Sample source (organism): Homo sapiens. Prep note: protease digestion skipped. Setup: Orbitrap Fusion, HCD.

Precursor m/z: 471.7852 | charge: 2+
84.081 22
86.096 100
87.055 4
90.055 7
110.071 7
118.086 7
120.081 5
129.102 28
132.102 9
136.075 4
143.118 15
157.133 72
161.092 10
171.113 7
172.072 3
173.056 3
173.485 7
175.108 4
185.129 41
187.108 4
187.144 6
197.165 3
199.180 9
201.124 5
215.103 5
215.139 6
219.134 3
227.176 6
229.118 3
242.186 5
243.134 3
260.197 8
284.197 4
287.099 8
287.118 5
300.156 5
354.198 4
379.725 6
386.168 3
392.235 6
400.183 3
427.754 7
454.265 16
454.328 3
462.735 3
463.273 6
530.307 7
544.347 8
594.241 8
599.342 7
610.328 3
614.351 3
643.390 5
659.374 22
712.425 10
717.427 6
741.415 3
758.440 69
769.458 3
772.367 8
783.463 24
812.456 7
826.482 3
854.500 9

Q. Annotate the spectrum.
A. [(132.102, "y(1) +L"), (260.197, "y(2) +K"), (544.347, "y(5) +GNL"), (659.374, "y(6) +D"), (758.440, "y(7) +V"), (379.725, "y(7) 2+"), (185.129, "b(2) +AI"), (284.197, "b(3) +V"), (242.186, "y(2)-H2O"), (741.415, "y(7)-NH3"), (854.500, "y(8)-NH3"), (427.754, "y(8)-NH3 2+"), (157.133, "a(2)"), (463.273, "p-NH3 2+"), (172.072, "internal GN"), (173.056, "internal DG"), (187.108, "internal VD-CO"), (215.103, "internal VD"), (287.099, "internal DGN"), (386.168, "internal VDGN"), (400.183, "internal DGNL"), (84.081, "K-NH3 immonium"), (86.096, "L/I immonium"), (87.055, "N immonium")]

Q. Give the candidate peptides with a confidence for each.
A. AIVDGNLKL
Match probability: 0.98